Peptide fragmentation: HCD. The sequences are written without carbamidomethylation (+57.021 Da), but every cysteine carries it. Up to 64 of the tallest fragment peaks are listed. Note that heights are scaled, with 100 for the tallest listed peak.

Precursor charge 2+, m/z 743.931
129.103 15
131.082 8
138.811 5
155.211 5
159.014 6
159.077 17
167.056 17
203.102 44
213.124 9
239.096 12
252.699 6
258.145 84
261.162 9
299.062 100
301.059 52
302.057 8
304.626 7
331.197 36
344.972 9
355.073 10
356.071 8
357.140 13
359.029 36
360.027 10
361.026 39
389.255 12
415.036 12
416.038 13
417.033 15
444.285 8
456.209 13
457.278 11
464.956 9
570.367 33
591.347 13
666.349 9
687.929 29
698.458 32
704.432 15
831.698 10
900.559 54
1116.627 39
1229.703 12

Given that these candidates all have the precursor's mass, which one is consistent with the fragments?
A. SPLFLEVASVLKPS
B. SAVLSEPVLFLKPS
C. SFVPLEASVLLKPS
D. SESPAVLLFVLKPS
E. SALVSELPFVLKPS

SAVLSEPVLFLKPS, option B. Matched b and y ion counts: 3 for A, 10 for B, 3 for C, 3 for D and 6 for E.

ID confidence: near certain, 99%
Ions assigned:
131.082 a2
159.077 b2
203.102 y2
258.145 b3
331.197 y3
389.255 int FLK
444.285 y4
457.278 int PVLF
570.367 int PVLFL
591.347 y5
666.349 b7-18
698.458 int PVLFLK
704.432 y6
900.559 y8
1116.627 y10
1229.703 y11